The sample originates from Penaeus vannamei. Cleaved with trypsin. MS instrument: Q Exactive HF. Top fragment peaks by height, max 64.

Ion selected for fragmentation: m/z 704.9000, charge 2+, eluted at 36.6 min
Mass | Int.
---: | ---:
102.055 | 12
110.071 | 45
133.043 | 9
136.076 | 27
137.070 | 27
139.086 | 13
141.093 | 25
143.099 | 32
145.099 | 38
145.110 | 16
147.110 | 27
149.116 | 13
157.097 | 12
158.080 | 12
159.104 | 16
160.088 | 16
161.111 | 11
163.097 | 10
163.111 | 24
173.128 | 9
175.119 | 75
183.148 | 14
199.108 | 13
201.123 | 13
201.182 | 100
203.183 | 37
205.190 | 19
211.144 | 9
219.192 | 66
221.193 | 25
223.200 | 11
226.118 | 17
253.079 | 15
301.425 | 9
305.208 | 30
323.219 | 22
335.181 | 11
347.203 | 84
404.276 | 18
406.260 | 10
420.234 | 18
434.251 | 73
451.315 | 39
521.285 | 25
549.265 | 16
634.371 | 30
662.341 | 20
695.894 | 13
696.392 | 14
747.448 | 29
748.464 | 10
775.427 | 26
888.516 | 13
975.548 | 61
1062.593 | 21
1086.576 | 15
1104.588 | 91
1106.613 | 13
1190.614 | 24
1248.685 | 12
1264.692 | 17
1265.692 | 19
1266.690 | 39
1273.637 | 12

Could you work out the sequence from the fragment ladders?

Precursor: m/z 704.9000; charge: 2+; neutral mass: 1407.785 Da.

Starting from water plus a proton (19.018), the y series reads from the C-terminus:
y1 175.119: +156.101 = R
y3 347.203: +172.084 = a gap that fits A + T (order open)
y5 549.265: +202.062 = a gap that fits A + M, or D + S (order open)
y6 662.341: +113.076 = L/I
y7 775.427: +113.086 = L/I
y8 888.516: +113.089 = L/I
y9 975.548: +87.032 = S
From the final y ion to the whole peptide (MH+): 433.24 = E with the terminal +304.21

Beginning at a proton (1.007), read the b ions from the N-terminus:
b1 434.251: +433.244 = E with the terminal +304.21
b2 521.285: +87.034 = S
b3 634.371: +113.086 = L/I
b4 747.448: +113.077 = L/I
b(n) 1062.593: +315.145 = a stretch of undetermined residues
Step from the final b ion to the whole peptide (MH+ - H2O): 328.19 = a stretch of undetermined residues

Sequence with mass gaps: (itraq8)-ESLLL[202.062 Da][172.084 Da]R. Each L may be isoleucine.

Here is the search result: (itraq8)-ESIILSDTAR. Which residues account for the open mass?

202.062 = SD (calculated 202.059)
172.084 = TA (calculated 172.085)
The peptide's calculated mass is 1407.788 Da.

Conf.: almost certain
Explained peaks: 347.203 is y3 | 175.119 is y1 | 434.251 is b1 | 975.548 is y9 | 634.371 is b3 | 747.448 is b4 | 775.427 is y7 | 521.285 is b2 | 1062.593 is b7 | 662.341 is y6 | 549.265 is y5 | 696.392 is prec-NH3++ | 695.894 is prec-H2O++ | 888.516 is y8 | 102.055 is imm E | 406.260 is a1